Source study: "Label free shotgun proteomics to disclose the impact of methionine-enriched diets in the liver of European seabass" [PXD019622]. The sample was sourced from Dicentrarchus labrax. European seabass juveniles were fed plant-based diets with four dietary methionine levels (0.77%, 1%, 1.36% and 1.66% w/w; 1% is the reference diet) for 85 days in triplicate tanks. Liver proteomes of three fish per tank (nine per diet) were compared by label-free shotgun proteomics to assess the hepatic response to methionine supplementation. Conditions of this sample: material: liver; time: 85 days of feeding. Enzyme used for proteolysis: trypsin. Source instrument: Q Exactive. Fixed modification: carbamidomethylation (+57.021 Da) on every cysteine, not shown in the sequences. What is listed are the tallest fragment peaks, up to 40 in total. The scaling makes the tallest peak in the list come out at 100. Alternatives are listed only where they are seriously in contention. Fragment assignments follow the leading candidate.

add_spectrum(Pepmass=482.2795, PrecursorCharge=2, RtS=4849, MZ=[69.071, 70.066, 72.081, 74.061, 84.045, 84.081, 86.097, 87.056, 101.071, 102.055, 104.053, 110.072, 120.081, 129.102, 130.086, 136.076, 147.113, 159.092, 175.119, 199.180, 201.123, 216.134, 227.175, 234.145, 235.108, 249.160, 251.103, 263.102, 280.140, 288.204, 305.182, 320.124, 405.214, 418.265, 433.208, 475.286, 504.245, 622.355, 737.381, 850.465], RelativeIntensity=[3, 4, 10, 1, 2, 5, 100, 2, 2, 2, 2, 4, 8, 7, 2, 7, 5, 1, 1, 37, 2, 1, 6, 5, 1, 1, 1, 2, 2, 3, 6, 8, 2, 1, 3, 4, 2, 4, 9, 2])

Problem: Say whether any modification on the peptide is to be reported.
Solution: No.

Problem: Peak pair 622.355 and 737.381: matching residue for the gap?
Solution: Peak-to-peak difference 115.026; matches aspartate (D), residue mass 115.027.

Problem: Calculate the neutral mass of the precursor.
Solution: From (m/z − 1.00728) × 2 we get 962.544 Da.

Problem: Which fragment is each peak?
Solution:
147.113: y1
234.145: y2
305.182: y3
418.265: y4
475.286: y5
622.355: y6
737.381: y7
850.465: y8
227.175: b2
129.102: y1-H2O
130.086: y1-NH3
216.134: y2-H2O
201.123: y4-NH3 2+
199.180: a2
235.108: internal DF-CO
263.102: internal DF
320.124: internal DFG
433.208: internal IDFG
84.081: immonium K-NH3
86.097: immonium L/I
120.081: immonium F

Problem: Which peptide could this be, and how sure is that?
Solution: IIDFGLASK - 0.99

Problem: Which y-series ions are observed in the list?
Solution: y1, y2, y3, y4, y5, y6, y7 and y8.

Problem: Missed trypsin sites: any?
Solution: Count: 0.

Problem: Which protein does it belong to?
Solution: Myosin, light chain kinase 5 (mylk5, A0A8C4NTA8), residues 585 to 593 (shared; other genes: 2).